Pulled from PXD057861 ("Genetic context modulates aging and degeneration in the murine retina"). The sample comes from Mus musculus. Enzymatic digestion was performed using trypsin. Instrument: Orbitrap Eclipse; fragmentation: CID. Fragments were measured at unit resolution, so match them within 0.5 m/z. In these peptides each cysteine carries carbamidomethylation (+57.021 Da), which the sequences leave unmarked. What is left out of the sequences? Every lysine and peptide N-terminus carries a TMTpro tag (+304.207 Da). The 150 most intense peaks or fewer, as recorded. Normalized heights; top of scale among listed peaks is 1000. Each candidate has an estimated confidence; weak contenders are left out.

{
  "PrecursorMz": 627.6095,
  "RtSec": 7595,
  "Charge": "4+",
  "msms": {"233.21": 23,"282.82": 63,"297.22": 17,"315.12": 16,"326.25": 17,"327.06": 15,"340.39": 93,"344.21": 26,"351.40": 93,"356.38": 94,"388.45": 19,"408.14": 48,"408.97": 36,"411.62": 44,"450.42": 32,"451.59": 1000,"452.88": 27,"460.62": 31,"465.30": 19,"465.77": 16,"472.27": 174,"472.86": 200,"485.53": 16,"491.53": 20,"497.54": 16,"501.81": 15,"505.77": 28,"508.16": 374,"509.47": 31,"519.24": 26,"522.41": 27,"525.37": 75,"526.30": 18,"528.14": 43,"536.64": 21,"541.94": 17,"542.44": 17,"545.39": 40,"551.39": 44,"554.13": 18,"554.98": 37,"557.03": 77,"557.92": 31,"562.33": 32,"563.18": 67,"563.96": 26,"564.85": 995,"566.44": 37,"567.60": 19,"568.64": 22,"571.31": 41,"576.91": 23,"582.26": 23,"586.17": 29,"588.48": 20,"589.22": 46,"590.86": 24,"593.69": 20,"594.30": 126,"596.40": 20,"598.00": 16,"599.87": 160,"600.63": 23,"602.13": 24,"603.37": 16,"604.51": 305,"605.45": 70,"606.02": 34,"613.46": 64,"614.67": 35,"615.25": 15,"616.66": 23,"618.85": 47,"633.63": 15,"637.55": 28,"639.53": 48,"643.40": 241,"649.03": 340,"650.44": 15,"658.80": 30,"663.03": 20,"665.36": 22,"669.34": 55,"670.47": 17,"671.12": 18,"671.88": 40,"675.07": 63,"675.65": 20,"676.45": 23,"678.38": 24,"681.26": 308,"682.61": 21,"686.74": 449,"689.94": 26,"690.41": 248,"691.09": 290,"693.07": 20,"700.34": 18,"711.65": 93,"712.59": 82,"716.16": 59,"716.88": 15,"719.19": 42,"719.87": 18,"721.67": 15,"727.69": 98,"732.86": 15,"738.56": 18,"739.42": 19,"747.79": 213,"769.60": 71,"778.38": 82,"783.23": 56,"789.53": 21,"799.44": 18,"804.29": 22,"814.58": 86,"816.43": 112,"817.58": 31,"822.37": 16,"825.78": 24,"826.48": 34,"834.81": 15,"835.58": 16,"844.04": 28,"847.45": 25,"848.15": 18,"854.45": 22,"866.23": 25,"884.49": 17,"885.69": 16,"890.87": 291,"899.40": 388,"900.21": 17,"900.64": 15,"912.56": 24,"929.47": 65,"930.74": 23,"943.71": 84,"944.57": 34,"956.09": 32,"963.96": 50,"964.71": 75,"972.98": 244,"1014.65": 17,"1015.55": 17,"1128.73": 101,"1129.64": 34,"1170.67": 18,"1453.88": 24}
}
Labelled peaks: y1 +K at 451.59; y3 +FL at 711.65; y3²⁺ at 356.38; y9²⁺ at 690.41; y10²⁺ +N at 747.79; y11²⁺ +A at 783.23; b1 +W at 491.53; b2 +L at 604.51; b3²⁺ +P at 351.40; b4 +L at 814.58; b5 +E at 943.71; b6²⁺ +A at 508.16; b7 +N at 1128.73; b10 +PEV at 1453.88; b10²⁺ at 727.69; b11²⁺ +T at 778.38; b13²⁺ +NQ at 899.40; b14²⁺ +F at 972.98; y2 or b7²⁺ at 564.85; b2 13C at 605.45; b5 13C at 944.57; b7 13C at 1129.64
Best hit: WLPLEANPEVTNQFLK [near certain, 99%]
PTMs: only the fixed ones
Formula: C105[13C]14H185N23[15N]4O31
Precursor error: +0.3 ppm
Explained intensity: 43%
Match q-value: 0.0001
Neutral mass: 2506.409 Da